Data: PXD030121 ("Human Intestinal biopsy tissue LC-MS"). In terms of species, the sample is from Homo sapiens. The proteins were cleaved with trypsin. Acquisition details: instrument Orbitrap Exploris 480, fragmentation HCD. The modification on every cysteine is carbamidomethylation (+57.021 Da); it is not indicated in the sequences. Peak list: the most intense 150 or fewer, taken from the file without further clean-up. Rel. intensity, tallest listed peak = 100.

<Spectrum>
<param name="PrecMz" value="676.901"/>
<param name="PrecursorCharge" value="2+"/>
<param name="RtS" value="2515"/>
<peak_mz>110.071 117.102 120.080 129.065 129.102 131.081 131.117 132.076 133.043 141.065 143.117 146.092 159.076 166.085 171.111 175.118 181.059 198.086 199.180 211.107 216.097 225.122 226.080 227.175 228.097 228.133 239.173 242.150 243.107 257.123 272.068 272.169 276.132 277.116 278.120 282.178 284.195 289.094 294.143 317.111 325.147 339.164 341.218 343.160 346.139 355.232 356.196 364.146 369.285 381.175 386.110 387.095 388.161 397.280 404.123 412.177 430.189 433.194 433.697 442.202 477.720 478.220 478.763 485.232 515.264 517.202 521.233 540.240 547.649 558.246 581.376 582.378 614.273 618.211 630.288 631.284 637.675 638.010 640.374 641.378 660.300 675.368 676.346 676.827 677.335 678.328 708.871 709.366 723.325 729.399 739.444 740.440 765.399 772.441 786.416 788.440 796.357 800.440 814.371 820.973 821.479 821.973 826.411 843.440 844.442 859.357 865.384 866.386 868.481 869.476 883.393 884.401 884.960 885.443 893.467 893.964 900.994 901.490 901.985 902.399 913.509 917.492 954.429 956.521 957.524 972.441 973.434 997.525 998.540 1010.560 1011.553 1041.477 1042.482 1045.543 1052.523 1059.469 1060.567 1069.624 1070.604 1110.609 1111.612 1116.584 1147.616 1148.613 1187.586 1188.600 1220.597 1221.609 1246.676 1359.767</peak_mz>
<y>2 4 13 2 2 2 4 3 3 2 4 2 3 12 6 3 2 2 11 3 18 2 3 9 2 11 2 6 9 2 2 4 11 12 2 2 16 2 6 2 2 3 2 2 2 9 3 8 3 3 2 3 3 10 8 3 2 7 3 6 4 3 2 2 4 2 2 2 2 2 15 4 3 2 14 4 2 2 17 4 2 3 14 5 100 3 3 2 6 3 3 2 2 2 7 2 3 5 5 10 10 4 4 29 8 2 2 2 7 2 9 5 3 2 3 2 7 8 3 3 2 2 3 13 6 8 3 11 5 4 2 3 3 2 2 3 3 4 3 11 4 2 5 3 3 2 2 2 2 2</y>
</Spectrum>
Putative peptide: AVILIGGPQK(+43.01)GTR, 90%
Modified residues: carbamylation on K10; Bond coverage: 7 of 12; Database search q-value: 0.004; From protein: Mannose-1-phosphate guanylyltransferase regulatory subunit alpha (GMPPA, Q96IJ6); Position in protein: 4-16; Stretches of unproven order: A1-V2, P8-T12
Fragment ions: {"175.118": "y1", "729.399": "y6", "786.416": "y7", "843.440": "y8", "956.521": "y9", "478.763": "y9(2+)", "171.111": "b2", "284.195": "b3", "397.280": "b4", "356.196": "y6-18(2+)", "826.411": "y8-17", "143.117": "a2", "369.285": "a4", "844.442": "y8 M+1", "957.524": "y9 M+1"}